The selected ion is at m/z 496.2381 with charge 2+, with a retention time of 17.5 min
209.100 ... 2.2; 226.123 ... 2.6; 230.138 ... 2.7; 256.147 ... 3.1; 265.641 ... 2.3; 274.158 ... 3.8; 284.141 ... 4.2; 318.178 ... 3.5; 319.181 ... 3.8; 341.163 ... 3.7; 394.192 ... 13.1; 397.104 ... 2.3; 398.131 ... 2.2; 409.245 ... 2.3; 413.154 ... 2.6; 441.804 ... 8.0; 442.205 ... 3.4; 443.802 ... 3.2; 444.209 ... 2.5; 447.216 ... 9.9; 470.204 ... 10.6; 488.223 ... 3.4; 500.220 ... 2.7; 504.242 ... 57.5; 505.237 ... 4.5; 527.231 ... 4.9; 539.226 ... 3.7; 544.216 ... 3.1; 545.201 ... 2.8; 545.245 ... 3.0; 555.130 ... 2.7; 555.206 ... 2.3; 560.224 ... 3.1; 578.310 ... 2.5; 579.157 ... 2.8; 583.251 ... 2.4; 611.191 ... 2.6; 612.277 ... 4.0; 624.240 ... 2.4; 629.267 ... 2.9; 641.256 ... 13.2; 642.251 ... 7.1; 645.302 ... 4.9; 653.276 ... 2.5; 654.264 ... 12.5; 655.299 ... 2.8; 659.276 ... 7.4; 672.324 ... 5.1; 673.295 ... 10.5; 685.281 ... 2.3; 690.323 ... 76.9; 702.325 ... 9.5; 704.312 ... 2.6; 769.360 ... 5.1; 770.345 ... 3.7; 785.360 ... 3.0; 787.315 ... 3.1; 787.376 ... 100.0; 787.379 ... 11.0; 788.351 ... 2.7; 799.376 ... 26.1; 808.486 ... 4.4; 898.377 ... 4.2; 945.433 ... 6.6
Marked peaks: 318.18 y3, 447.22 y4, 504.24 y5, 690.32 y6, 787.38 y7, 394.19 y7^2, 488.22 b3, 545.25 b4, 673.30 y6-17, 769.36 y7-18, 770.35 y7-17, 284.14 b2-18, 274.16 a2, 341.16 PWG internal, 470.20 PWGE internal
What it could be:
1. (+57.02)-FPWGEGNK, probability 85%
Precursor mass error: +5.8 ppm; Bond coverage: 5 of 7; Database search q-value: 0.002; Stretches of unproven order: G6-K8

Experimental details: The proteins had been digested by trypsin. The spectra were recorded on timsTOF Pro.